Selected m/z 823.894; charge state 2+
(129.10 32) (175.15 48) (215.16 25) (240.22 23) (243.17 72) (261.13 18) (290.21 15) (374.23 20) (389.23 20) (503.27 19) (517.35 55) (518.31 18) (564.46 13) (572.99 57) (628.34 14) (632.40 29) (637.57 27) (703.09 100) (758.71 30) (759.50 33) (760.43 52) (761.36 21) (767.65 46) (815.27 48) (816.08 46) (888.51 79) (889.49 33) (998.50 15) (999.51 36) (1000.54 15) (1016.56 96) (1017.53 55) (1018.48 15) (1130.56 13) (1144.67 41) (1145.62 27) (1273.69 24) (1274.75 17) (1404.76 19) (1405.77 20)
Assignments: 175.15 y1; 215.16 a2; 243.17 b2; 290.21 y2; 374.23 b3; 389.23 y3; 503.27 b4; 517.35 y4; 518.31 y4 isotope; 572.99 y9++; 628.34 y10-H2O++; 632.40 y5; 637.57 y10++; 703.09 y11++; 759.50 b6; 760.43 y6; 761.36 y6 isotope; 767.65 y12++; 815.27 precursor-H2O++; 888.51 y7; 889.49 y7 isotope; 998.50 b8-NH3 or y8-H2O; 999.51 y8-NH3; 1000.54 y8-NH3 isotope; 1016.56 y8; 1017.53 y8 isotope; 1130.56 b9; 1144.67 y9; 1145.62 y9 isotope; 1273.69 y10; 1274.75 y10 isotope; 1404.76 y11; 1405.77 y11 isotope
Ranked matches:
1. IEMEKQQQDQVDR (99%)
PTMs: none; Molecular formula: C66H111N21O26S; Theoretical neutral mass: 1645.7730 Da; Cleavages seen: 12 of 12; Species: Homo sapiens; Observed mass: 1645.773 Da; Cleavage: one end was not made by the enzyme

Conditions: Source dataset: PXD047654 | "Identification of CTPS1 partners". Origin (species): Homo sapiens. Recorded for this sample: strain: HEK293T; material: cells; extract: GFP-Trap immunoprecipitate, on-bead tryptic digest. Peptides were generated by digestion with trypsin. Spectra were acquired by HCD fragmentation; the instrument was Orbitrap Fusion. MS2 resolution: low (0.5 m/z tolerance).